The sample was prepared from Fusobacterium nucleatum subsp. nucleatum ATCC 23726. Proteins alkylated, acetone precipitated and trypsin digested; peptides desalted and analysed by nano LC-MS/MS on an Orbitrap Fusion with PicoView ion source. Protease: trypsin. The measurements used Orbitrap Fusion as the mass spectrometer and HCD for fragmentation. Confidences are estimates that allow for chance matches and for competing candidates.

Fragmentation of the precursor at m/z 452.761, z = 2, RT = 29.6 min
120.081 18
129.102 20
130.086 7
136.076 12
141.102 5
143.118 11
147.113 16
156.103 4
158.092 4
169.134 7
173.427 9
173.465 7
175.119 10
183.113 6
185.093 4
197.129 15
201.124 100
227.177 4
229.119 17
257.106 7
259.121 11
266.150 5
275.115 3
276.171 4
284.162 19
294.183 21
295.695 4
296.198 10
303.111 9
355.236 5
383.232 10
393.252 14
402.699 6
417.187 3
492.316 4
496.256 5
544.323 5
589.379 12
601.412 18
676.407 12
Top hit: DLSPVVFK (99%)
Modified residues: none | Share of listed intensity explained: 68% | Backbone bonds with an ion: 6 of 7 | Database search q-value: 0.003 | Organism: Fusobacterium nucleatum
Assigned peaks: 201.12 -> a2, 294.18 -> y2, 129.10 -> y1-H2O, 284.16 -> internal SPV, 120.08 -> imm F, 229.12 -> b2, 147.11 -> y1, 197.13 -> internal PV, 393.25 -> y3, 676.41 -> y6, 589.38 -> y5, 383.23 -> internal SPVV, 296.20 -> internal PVV, 169.13 -> internal PV-CO, 130.09 -> y1-NH3, 266.15 -> internal SPV-H2O, 492.32 -> y4, 185.09 -> internal SP, 276.17 -> y2-H2O